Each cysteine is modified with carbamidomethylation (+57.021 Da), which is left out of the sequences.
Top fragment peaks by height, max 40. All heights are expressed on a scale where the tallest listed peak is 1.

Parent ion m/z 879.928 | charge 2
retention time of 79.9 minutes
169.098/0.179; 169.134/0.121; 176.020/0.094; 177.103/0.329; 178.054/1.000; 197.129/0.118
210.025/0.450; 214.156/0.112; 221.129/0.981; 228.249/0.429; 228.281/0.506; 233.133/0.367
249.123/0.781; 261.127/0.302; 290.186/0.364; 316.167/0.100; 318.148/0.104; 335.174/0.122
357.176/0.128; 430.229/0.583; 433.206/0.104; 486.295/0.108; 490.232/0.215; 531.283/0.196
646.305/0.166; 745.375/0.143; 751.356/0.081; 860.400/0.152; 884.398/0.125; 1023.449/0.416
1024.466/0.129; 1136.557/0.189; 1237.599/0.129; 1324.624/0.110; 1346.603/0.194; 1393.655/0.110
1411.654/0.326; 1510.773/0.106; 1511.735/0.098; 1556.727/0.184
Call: TFVSSTLYDVDTPADK - 99%
Mods: none | Molecular formula: C78H119N17O29 | Bond coverage: 11 of 15 | Protein: Uncharacterized protein LOC112454584 isoform X1 (LOC112454584, A0A6J1PS65) | Residues whose order the peaks leave open: T1-F2, P13-K16
Peak labels:
m/z 221.129: a_2
m/z 249.123: b_2
m/z 430.229: y_4
m/z 1023.449: y_9
m/z 1411.654: y_13
m/z 531.283: y_5
m/z 1136.557: y_10
m/z 169.098: int. PA
m/z 646.305: y_6
m/z 860.400: y_8
m/z 745.375: y_7
m/z 1237.599: y_11
m/z 1393.655: y_13-H2O
m/z 1324.624: y_12

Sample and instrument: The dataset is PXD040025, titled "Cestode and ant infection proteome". Sample source (organism): Temnothorax nylanderi. Digested with trypsin. Instrument: Q Exactive HF, HCD.